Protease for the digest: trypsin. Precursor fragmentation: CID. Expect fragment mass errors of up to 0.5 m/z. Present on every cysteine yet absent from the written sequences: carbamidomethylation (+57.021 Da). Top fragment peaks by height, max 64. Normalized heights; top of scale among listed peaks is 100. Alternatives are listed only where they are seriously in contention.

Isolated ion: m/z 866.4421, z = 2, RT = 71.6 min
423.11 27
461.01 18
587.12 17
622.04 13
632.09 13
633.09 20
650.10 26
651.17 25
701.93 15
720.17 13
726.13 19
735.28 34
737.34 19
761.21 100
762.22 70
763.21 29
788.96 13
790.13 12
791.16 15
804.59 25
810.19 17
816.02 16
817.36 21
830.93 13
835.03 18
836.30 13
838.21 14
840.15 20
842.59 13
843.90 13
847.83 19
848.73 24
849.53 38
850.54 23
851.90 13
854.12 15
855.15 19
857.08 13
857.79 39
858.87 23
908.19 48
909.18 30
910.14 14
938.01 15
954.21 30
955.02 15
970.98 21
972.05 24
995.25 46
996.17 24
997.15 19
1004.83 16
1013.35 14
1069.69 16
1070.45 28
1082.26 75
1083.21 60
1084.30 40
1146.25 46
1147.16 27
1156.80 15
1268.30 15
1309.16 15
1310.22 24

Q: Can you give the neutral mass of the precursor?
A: First m/z − 1.00728, then × 2: 1730.870 Da.

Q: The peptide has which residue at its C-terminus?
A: K = lysine.

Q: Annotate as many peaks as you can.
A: {"423.11": "y3", "622.04": "a5", "632.09": "b5-H2O", "633.09": "b5-NH3", "650.10": "b5", "720.17": "b6-NH3", "735.28": "y12++", "761.21": "y6", "857.08": "p-H2O++", "908.19": "y7", "909.18": "y7 isotope", "954.21": "b8-NH3", "955.02": "b8-NH3 isotope", "995.25": "y8", "996.17": "y8 isotope", "1082.26": "y9", "1083.21": "y9 isotope", "1268.30": "y10"}

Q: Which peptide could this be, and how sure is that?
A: VYSNWSSFPQLYIK
Probability: 99%

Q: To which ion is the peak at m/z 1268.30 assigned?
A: The ion y10 gives the peak at m/z 1268.30; it corresponds to the last 10 residues (WSSFPQLYIK), charge 1+.